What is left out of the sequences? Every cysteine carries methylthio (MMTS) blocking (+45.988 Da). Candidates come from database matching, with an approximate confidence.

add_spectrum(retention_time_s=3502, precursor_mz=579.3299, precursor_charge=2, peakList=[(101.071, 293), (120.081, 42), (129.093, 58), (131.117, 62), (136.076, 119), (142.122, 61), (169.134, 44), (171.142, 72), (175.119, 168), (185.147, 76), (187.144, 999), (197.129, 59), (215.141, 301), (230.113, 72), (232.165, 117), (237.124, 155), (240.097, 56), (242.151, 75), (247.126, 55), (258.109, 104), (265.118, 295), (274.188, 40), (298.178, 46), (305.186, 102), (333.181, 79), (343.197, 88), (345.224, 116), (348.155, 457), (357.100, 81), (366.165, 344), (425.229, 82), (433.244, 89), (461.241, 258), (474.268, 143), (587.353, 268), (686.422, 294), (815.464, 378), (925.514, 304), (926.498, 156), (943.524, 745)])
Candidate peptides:
1) TIQEVLQ[Deamidated]AVR, confident, 99%
Modifications: deamidation on Q7 | Formula: C50H88N14O17 | Cleavages seen: 8 of 9 | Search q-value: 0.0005 | Observed mass: 1156.645 Da
Peaks accounted for: 101.071 [Q immonium] | 175.119 [y1+] | 187.144 [a2+] | 197.129 [b2-H2O+] | 215.141 [b2+] | 230.113 [internal-QE-CO] | 240.097 [internal-QE-H2O] | 242.151 [internal-IQ] | 258.109 [internal-QE] | 274.188 [y2+] | 343.197 [b3+] | 345.224 [y3+] | 474.268 [y4+] | 587.353 [y5+] | 686.422 [y6+] | 815.464 [y7+] | 925.514 [y8-H2O+] | 926.498 [y8-NH3+] | 943.524 [y8+]

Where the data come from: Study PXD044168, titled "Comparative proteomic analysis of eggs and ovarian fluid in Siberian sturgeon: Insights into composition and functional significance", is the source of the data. Species sampled: Acipenser baerii. For digestion, trypsin was used. Instrument: Orbitrap Exploris 480.